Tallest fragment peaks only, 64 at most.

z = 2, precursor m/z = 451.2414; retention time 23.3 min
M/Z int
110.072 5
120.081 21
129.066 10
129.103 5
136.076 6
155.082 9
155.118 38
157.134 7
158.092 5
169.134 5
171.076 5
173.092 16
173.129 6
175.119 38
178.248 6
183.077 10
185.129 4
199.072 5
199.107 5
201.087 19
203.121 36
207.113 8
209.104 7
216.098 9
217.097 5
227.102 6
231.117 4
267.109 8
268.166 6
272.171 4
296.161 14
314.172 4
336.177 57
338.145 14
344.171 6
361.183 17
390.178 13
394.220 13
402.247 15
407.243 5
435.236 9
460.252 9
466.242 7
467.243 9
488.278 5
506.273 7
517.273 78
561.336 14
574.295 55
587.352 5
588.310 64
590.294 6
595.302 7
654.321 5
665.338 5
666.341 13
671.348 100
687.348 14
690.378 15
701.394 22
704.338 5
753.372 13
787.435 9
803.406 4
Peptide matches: {"EALAGVADR": 0.99}
Backbone bonds with an ion: 6 of 8; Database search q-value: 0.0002; Protein: Corrinoid/iron-sulfur protein large subunit (acsC, Q07340); Protein positions: 170-178; Precursor neutral mass: 900.468 Da
Annotated peaks:
mz,ion
517.273,y5
588.310,y6
175.119,y1
701.394,y7
201.087,b2
361.183,y3
173.092,a2
296.161,b3-H2O
183.077,b2-H2O
460.252,y4
158.092,y1-NH3
314.172,b3

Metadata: In terms of species, the sample is from Moorella thermoacetica ATCC 39073. Experimental condition: strain: ATCC 39073. Peptides were generated by digestion with trypsin. MS2 spectra: HCD, acquired on Orbitrap Fusion Lumos.